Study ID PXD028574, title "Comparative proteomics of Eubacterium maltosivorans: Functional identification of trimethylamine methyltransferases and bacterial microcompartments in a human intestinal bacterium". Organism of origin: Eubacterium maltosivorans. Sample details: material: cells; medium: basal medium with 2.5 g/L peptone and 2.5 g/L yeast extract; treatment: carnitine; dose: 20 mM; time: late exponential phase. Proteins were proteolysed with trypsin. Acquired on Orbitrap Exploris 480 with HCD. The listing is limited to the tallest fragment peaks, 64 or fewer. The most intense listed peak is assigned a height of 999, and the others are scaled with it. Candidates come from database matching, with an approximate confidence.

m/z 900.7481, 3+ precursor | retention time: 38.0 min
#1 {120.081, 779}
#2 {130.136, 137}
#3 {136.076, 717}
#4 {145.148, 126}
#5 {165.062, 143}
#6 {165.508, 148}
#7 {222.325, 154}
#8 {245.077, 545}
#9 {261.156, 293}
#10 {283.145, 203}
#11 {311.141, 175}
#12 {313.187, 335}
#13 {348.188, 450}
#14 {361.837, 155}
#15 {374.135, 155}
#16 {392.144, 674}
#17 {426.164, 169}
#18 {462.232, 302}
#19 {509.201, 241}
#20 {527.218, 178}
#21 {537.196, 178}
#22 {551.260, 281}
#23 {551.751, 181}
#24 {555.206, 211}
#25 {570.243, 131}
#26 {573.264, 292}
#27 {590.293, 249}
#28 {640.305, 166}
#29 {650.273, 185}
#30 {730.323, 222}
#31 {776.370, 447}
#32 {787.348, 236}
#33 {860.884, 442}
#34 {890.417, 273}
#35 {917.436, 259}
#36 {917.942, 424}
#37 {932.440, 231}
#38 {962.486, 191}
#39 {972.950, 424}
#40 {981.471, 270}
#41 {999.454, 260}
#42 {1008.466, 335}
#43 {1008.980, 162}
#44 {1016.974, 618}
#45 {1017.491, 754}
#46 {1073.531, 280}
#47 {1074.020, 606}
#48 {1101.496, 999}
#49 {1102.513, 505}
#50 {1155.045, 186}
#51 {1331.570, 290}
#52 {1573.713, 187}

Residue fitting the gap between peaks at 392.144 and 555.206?
The match is tyrosine (Y): gap 163.062, residue mass 163.063.

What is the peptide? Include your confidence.
EDFYLAQLFNKDDPNNWQNSGGK
Match probability: 99%
Competing matches: none close

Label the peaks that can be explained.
{"261.16": "y3", "348.19": "y4", "462.23": "y5", "590.29": "y6", "776.37": "y7", "890.42": "y8", "1101.50": "y10", "551.26": "y10++", "1331.57": "y12", "730.32": "y13++", "1573.71": "y14", "787.35": "y14++", "860.88": "y15++", "917.44": "y16++", "981.47": "y17++", "1016.97": "y18++", "1073.53": "y19++", "1155.05": "y20++", "245.08": "b2", "392.14": "b3", "555.21": "b4", "573.26": "y6-NH3", "972.95": "y17-NH3++", "1008.47": "y18-NH3++", "374.14": "b3-H2O", "537.20": "b4-H2O", "650.27": "b5-H2O", "527.22": "a4", "283.15": "int FY-CO", "311.14": "int FY", "313.19": "int LAQ", "426.16": "int DFY", "120.08": "immonium F", "136.08": "immonium Y", "917.94": "y16++ iso1"}